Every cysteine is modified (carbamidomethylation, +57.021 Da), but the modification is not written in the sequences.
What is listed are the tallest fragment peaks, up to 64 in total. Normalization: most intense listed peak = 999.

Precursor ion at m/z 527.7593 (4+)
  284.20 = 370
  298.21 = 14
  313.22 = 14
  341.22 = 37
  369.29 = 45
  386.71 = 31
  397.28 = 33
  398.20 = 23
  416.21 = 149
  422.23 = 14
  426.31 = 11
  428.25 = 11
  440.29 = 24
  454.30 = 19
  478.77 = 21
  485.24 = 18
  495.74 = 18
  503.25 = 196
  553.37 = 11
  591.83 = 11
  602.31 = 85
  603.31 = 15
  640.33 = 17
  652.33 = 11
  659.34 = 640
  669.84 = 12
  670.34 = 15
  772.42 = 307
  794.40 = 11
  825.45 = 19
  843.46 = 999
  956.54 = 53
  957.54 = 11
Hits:
1. KGVDFEEVDVTGDDDLRAK 60%
Fragment annotation: y9(2+) 495.74, y12(2+) 652.33
Looks chimeric with: VIALGVSPDGK/2 at m/z 528.31, with b3 284.20, b4 397.28, y4 416.21, b5 454.30, y5 503.25, b6 553.37, y6 602.31, y7 659.34, y8 772.42, y9 843.46, y10 956.54

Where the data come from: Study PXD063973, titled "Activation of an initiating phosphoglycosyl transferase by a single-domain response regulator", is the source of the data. Sample species: Myxococcus xanthus DK 1622. Experimental condition: strain: DK1622 background; material: cells. The proteins underwent trypsin digestion. Acquisition: HCD on Orbitrap Exploris 480.